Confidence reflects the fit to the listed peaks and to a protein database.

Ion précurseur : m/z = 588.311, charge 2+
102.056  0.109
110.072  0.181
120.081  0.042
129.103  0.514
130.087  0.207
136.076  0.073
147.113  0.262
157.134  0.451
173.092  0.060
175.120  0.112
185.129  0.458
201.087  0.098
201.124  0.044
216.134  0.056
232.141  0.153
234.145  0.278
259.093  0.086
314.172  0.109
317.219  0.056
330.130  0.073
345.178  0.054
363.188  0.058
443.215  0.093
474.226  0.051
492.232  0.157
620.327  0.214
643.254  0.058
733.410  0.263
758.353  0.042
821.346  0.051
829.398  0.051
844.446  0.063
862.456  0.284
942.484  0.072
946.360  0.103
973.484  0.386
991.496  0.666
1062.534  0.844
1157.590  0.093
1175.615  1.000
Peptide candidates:
1) LAEELKEESK, probability 99%
Modified residues: none; Formula: C50H86N12O20; Theoretical neutral mass: 1174.6081 Da; Matched intensity: 87%; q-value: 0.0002; Measured neutral mass: 1174.607 Da; Order taken from the database: none
Peak labels: precursor at 1175.62 | y9 at 1062.53 | y8 at 991.50 | y1-H2O at 129.10 | b2 at 185.13 | a2 at 157.13 | y8-H2O at 973.48 | y7 at 862.46 | y2 at 234.15 | y6 at 733.41 | y1 at 147.11 | y5 at 620.33 | y1-NH3 at 130.09 | y4 at 492.23 | imm E at 102.06 | b3 at 314.17 | internal AE at 201.09 | b4 at 443.22 | internal EE at 259.09 | internal AEE at 330.13 | b8 at 942.48 | y7-H2O at 844.45 | internal AE-CO at 173.09 | y3 at 363.19 | y2-H2O at 216.13 | y3-H2O at 345.18 | y4-H2O at 474.23

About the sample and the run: The biological source of the sample is Trypanosoma brucei. Experimental condition: material: cells; time: bloodstream form. Protease used: trypsin. What were the spectra measured on? Q Exactive. Processing: isotope clusters collapsed and converted to charge 1; other peaks left as measured.